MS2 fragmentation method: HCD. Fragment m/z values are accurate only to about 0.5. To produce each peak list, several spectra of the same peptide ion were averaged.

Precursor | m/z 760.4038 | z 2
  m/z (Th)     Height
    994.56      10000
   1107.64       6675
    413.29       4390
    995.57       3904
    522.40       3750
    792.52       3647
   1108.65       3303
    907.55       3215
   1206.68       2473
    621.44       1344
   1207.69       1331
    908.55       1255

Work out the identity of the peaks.
522.40 y(4); 621.44 y(5); 792.52 y(7); 907.55 y(8); 994.56 y(9); 1107.64 y(10); 1206.68 y(11); 413.29 b(4); 908.55 y(8) isotope; 995.57 y(9) isotope; 1108.65 y(10) isotope; 1207.69 y(11) isotope

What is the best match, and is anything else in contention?
AIEVLSDGNVVFEK
Confidence: 99%

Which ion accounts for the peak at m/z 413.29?
Peak at m/z 413.29, assigned b(4): the first 4 residues (AIEV), charge 1+.

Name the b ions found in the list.
b4.

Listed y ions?
y4, y5, y7, y8, y9, y10 and y11.